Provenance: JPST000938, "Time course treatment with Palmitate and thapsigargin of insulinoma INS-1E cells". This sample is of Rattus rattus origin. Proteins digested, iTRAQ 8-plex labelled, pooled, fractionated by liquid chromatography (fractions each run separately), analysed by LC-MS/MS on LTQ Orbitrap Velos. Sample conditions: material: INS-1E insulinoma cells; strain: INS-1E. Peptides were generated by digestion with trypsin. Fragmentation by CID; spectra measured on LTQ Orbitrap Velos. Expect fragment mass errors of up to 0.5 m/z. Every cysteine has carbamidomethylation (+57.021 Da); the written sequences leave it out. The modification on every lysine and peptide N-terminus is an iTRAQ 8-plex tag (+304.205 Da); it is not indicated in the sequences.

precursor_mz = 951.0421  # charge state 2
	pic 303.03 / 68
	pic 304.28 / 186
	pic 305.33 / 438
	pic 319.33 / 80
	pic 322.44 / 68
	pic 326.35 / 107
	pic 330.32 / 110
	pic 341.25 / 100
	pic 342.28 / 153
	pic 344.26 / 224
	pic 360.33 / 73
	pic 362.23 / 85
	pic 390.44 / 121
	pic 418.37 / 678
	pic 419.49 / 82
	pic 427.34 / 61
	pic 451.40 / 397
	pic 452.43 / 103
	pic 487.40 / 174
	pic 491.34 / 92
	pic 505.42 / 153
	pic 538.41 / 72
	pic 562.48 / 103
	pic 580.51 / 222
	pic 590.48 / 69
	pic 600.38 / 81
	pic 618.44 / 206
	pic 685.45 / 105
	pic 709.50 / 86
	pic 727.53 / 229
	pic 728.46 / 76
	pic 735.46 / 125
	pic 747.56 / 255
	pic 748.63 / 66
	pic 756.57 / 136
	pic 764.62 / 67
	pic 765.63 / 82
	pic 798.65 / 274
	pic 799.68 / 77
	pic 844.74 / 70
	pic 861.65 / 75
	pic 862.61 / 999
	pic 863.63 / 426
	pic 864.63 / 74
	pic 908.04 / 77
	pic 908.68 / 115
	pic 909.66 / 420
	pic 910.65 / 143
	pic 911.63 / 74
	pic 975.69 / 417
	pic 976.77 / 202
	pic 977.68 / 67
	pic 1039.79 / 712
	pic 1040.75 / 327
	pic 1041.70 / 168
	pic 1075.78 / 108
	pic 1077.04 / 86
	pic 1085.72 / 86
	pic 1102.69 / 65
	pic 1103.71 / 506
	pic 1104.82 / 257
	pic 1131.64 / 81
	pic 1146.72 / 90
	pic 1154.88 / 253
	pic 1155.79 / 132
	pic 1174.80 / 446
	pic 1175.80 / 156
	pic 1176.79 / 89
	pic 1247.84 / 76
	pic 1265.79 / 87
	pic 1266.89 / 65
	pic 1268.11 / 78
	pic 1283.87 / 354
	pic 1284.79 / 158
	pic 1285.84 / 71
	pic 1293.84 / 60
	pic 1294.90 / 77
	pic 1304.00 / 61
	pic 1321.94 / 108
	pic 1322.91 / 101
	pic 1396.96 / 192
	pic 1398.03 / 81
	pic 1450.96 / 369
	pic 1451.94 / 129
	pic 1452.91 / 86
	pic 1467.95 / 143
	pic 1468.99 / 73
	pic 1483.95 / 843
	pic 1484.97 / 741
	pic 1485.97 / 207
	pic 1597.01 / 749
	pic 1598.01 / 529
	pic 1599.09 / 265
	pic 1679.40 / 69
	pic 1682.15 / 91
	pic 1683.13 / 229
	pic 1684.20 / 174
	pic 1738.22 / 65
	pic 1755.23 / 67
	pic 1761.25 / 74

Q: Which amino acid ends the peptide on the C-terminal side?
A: Lysine, K.

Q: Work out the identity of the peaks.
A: y1 +K at 451.40, y2 +E at 580.51, y3 +F at 727.53, y4 +A at 798.65, y6 +IQ at 1039.79, y7 +D at 1154.88, y8 +E at 1283.87, y9 +L at 1396.96, y10 +S at 1483.95, b1 +I at 418.37, b2 +S at 505.42, b3 +L at 618.44, b4 +E at 747.56, b5 +D at 862.61, b6 +I at 975.69, b7 +Q at 1103.71, b8 +A at 1174.80, b9 +F at 1321.94, b10 +E at 1450.96, y2-H2O at 562.48, y3-H2O at 709.50, y5-H2O at 908.68, y5-NH3 at 909.66, y8-H2O at 1265.79, b2-H2O at 487.40, b5-H2O at 844.74, b7-H2O at 1085.72, a1 at 390.44, a3 at 590.48, a7 at 1075.78, a9 at 1293.84, b1 isotope at 419.49, y1 isotope at 452.43, y3 isotope at 728.46, b4 isotope at 748.63, y4 isotope at 799.68, b5 isotope at 863.63, y5-NH3 isotope at 910.65, b6 isotope at 976.77, y6 isotope at 1040.75, b7 isotope at 1104.82, y7 isotope at 1155.79, b8 isotope at 1175.80, y8-H2O isotope at 1266.89, y8 isotope at 1284.79, b9 isotope at 1322.91, y9 isotope at 1398.03, b10 isotope at 1451.94, y10 isotope at 1484.97

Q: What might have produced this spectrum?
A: ISLEDIQAFEK
Confidence in the match: near certain, 99%

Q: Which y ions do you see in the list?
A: y1, y2, y3, y4, y6, y7, y8, y9 and y10.

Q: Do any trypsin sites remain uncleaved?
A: Missed sites: 0.

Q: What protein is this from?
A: DnaJ heat shock protein family (Hsp40) member C9 (Dnajc9, A0ABK0KXH0, Rattus norvegicus), residues 108 to 118.